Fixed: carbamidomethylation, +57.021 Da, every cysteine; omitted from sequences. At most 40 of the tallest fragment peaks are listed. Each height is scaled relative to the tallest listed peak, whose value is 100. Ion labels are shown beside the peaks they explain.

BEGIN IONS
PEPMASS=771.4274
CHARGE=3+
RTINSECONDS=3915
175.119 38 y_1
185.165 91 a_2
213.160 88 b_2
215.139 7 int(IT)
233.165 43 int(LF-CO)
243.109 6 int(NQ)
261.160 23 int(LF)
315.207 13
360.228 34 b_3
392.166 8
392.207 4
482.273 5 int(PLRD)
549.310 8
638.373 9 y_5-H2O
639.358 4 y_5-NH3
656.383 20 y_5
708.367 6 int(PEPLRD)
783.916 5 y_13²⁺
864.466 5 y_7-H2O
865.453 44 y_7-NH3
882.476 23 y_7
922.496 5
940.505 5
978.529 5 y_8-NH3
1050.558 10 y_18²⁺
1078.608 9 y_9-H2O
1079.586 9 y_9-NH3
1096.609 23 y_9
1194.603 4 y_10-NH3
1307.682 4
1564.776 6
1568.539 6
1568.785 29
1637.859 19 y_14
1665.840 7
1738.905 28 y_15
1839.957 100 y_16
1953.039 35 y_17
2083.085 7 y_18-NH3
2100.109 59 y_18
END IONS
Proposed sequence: VLFITTANQLDTIPEPLRDR
Probability: 0.99
Not ruled out: nothing close
PTMs: none | Formula: C103H170N28O32 | Calculated mass: 2311.2536 Da | Error: +2.9 ppm | Matched intensity: 89% | Bonds covered: 10 of 19 | Order taken from the database: V1-L2, N8-D11, T12-I13, P14-E15, P16-D19

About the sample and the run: Sampled organism(s): Schistosoma mansoni. Conditions of this sample: material: esophageal fragment; time: adult, 45 days after mouse infection. Enzymatic digestion was performed using trypsin.